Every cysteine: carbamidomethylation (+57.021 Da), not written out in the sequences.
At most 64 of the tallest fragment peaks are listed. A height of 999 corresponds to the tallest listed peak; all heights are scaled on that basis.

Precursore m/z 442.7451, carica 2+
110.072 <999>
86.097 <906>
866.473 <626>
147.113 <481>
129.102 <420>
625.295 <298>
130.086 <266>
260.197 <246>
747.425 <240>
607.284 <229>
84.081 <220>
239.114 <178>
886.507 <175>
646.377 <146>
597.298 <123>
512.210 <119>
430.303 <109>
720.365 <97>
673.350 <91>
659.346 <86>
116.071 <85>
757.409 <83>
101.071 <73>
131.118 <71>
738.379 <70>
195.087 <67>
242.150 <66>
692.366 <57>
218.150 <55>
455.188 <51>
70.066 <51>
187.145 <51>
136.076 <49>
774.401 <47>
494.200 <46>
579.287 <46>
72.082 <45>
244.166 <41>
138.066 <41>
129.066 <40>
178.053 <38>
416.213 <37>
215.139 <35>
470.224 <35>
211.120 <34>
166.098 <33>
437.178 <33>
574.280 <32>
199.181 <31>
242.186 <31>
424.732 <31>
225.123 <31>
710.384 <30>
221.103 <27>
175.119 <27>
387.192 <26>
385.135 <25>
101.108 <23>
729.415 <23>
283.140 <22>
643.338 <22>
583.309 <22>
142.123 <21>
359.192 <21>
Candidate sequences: {"HTTDGLLK": "99%"}
PTMs: none
Calculated monoisotopic mass: 883.4763 Da
Cleavages seen: 6 of 7
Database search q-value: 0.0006
Precursor neutral mass: 883.476 Da
Ion assignments: y1 = 147.113, y2 = 260.197, y4 = 430.303, y6 = 646.377, y7 = 747.425, b2 = 239.114, b4 = 455.188, b5 = 512.210, b6 = 625.295, b7 = 738.379, y1-H2O = 129.102, y1-NH3 = 130.086, y2-H2O = 242.186, y7-H2O = 729.415, b2-H2O = 221.103, b4-H2O = 437.178, b5-H2O = 494.200, b6-H2O = 607.284, b7-H2O = 720.365, a2 = 211.120, a6 = 597.298, a7 = 710.384, Imm-K-NH3 = 84.081, Imm-L/I = 86.097, Imm-K = 101.108, Imm-H = 110.072

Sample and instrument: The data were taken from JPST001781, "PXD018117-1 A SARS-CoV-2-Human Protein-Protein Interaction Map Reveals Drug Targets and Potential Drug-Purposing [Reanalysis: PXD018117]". Digested with trypsin. Instrument for these spectra: Q Exactive Plus.